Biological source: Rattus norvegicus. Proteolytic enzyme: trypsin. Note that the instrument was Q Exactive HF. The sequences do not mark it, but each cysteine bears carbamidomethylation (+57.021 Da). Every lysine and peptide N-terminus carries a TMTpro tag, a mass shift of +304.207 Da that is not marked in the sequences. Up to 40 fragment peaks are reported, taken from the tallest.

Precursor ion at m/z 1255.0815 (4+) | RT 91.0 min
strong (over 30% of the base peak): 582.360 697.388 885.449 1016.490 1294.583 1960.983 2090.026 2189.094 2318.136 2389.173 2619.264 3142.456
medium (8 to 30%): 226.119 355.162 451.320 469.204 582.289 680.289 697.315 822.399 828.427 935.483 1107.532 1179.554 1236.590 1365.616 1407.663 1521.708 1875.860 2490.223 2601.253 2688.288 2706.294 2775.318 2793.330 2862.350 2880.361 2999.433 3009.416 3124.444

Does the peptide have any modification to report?
Nope.

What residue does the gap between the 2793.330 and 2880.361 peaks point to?
The peaks are 87.031 apart, matching serine (S) with residue mass 87.032.

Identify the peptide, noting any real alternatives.
1. MEQELGDEEYKEVEATESSSFDPQENLDYMGMDMK, probability 99%

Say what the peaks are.
internal PQ 226.12; internal PQE 355.16; y1 451.32; internal PQEN 469.20; internal PQENL 582.29; y2 582.36; internal PQENLD 697.32; y3 697.39; b4 822.40; y4 828.43; y5 885.45; b5 935.48; y6 1016.49; b7 1107.53; y7 1179.55; y8 1294.58; b9 1365.62; y9 1407.66; y10 1521.71; y13 1875.86; b11 1960.98; b12 2090.03; b13 2189.09; b14 2318.14; b15 2389.17; b16 2490.22; b17-H2O 2601.25; b17 2619.26; b18-H2O 2688.29; b18 2706.29; b19-H2O 2775.32; b19 2793.33; b20-H2O 2862.35; b20 2880.36; b21-H2O 3009.42; b22-H2O 3124.44; b22 3142.46